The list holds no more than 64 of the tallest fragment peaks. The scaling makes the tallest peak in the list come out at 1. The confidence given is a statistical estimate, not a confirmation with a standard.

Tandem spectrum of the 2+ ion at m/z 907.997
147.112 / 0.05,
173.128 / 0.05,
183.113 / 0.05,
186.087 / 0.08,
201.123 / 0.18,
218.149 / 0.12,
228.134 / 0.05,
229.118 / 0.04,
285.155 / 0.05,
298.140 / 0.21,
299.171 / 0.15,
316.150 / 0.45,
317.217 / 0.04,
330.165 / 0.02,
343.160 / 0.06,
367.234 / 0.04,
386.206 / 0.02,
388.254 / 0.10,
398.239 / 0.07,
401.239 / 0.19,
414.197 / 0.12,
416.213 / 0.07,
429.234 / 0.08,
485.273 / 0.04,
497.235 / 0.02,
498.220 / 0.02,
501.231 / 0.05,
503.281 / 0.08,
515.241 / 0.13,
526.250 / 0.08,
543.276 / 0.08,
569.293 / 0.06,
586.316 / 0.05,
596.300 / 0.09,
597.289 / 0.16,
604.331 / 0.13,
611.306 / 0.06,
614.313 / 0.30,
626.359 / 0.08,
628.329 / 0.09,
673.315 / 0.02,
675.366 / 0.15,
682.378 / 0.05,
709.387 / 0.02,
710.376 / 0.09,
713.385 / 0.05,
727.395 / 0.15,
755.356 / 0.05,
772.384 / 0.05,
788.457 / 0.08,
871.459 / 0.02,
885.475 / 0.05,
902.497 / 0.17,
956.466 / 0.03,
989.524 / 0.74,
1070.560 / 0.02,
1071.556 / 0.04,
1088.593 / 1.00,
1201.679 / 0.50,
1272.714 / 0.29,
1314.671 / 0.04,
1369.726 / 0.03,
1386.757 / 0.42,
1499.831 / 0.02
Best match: VTDINAIVSNLATDAVAK - 99%
Modifications: none
Elemental formula: C78H135N21O28
Monoisotopic mass: 1813.9785 Da
Explained intensity: 86%
Bonds covered: 16 of 17
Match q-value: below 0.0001
Organism: Nezara viridula
Precursor neutral mass: 1813.979 Da
Residues the ladder does not order: V1-T2
What each peak is: y1 147.112, a2 173.128, b2-H2O 183.113, internal NA 186.087, b2 201.123, y2 218.149, internal IN 228.134, internal DI 229.118, b3-H2O 298.140, internal INA 299.171, b3 316.150, y3 317.217, internal TDI 330.165, internal DIN 343.160, internal SNLA 386.206, y4 388.254, internal NAIV 398.239, a4 401.239, internal DINA 414.197, b4 429.234, y5-H2O 485.273, y5 503.281, b5-NH3 526.250, b5 543.276, y6-H2O 586.316, b6-H2O 596.300, b6-NH3 597.289, y6 604.331, b6 614.313, y7 675.366, b7-H2O 709.387, b7-NH3 710.376, b7 727.395, y8 788.457, y9 902.497, y10 989.524, y11 1088.593, y12 1201.679, y13 1272.714, y14-NH3 1369.726, y14 1386.757, y15 1499.831

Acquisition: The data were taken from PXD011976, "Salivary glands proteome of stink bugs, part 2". This sample is of Nezara viridula origin. The sample: material: salivary glands; sex and stage: mature female; extract: soluble protein extract, trypsin digest. Proteins were proteolysed with trypsin. Data acquired on Q Exactive Plus.